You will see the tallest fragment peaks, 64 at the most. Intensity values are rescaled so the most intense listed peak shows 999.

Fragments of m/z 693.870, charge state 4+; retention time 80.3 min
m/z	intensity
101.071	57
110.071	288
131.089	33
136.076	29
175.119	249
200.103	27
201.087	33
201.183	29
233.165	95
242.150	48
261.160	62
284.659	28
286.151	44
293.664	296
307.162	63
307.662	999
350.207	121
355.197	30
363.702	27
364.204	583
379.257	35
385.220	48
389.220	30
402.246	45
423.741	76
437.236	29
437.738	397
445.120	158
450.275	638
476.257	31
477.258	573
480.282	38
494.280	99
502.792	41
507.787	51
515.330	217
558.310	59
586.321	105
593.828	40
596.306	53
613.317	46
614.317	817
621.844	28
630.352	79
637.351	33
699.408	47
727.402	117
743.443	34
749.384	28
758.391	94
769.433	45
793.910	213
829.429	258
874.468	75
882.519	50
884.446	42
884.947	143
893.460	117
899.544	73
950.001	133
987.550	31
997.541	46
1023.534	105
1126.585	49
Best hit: [iTRAQ8plex]-GDHIFLQAAEGSVEDIRDIVQR, 0.99
Modifications: an iTRAQ 8-plex tag on the N-terminus | Elemental formula: C113[13C]7H194N35[15N]O39 | Backbone bonds with an ion: 15 of 21 | From protein: Signal-induced proliferation-associated 1 like 3 (Sipa1l3, F1LYG2) | Neutral mass: 2771.451 Da | Residues whose order the peaks leave open: G1-D2, E10-S12, V13-E14, I16-R17, V20-Q21
Ion assignments:
101.071	57	Q immonium
110.071	288	H immonium
131.089	33	unknown
136.076	29	unknown
175.119	249	y1
200.103	27	internal-QA
201.087	33	internal-AE
201.183	29	unknown
233.165	95	internal-IF-CO
242.150	48	internal-LQ
261.160	62	internal-IF
284.659	28	unknown
286.151	44	y2-NH3
293.664	296	unknown
307.162	63	unknown
307.662	999	b3²⁺
350.207	121	unknown
355.197	30	b4-H2O²⁺
363.702	27	unknown
364.204	583	b4²⁺
379.257	35	unknown
385.220	48	y3-NH3
389.220	30	internal-FLQ
402.246	45	y3
423.741	76	unknown
437.236	29	unknown
437.738	397	b5²⁺
445.120	158	unknown
450.275	638	y7²⁺
476.257	31	unknown
477.258	573	b2
480.282	38	unknown
494.280	99	b6²⁺
502.792	41	unknown
507.787	51	y8²⁺
515.330	217	y4
558.310	59	b7²⁺
586.321	105	a3
593.828	40	b8²⁺
596.306	53	b3-H2O
613.317	46	unknown
614.317	817	b3
621.844	28	y10²⁺
630.352	79	y5
637.351	33	unknown
699.408	47	a4
727.402	117	b4
743.443	34	unknown
749.384	28	y13-H2O²⁺
758.391	94	y13²⁺
769.433	45	y6-NH3
793.910	213	y14²⁺
829.429	258	y15²⁺
874.468	75	b5
882.519	50	y7-NH3
884.446	42	y16-H2O²⁺
884.947	143	y16-NH3²⁺
893.460	117	y16²⁺
899.544	73	y7
950.001	133	y17²⁺
987.550	31	b6
997.541	46	y8-NH3
1023.534	105	y18²⁺
1126.585	49	y9-NH3

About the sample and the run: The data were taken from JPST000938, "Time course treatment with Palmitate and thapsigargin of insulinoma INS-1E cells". The sample is from Rattus rattus. Sample conditions: material: INS-1E insulinoma cells; strain: INS-1E. The peptides result from digestion with trypsin. Note that the data were acquired on LTQ Orbitrap Velos with HCD fragmentation.